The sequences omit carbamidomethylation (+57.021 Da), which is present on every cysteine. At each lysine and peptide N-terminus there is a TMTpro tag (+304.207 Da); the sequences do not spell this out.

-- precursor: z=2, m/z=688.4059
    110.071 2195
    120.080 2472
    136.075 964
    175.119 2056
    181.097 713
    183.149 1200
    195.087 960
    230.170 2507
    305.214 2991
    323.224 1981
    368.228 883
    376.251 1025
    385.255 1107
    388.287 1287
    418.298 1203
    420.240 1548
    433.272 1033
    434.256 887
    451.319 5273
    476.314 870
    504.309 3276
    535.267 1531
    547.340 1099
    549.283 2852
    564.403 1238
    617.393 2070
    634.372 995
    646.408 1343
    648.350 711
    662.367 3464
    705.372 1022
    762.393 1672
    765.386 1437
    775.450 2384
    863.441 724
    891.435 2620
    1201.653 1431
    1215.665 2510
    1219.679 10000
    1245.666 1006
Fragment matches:
- y1, 175.119
- y3, 385.255
- b4, 765.386
- y3-NH3, 368.228
- cleaved tag, 305.214
Suggested sequence: NSVCIIPLR [80%]
Neutral mass: 1374.797 Da
Probable co-eluting peptide: DDLGGEFTEETIK, charge 3, m/z 688.03; its peaks: y1 451.319, b2 535.267, y2 564.403, b3 648.350, b4 705.372, b5 762.393, b6 891.435

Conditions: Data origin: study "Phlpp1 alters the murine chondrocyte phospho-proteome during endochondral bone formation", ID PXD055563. Sample source (organism): Mus musculus. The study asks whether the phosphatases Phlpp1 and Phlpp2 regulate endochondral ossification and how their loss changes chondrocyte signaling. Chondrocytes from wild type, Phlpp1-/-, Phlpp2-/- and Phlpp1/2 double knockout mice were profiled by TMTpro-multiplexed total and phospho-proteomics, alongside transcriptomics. Digestion protease: trypsin. Instrument = Orbitrap Fusion Lumos.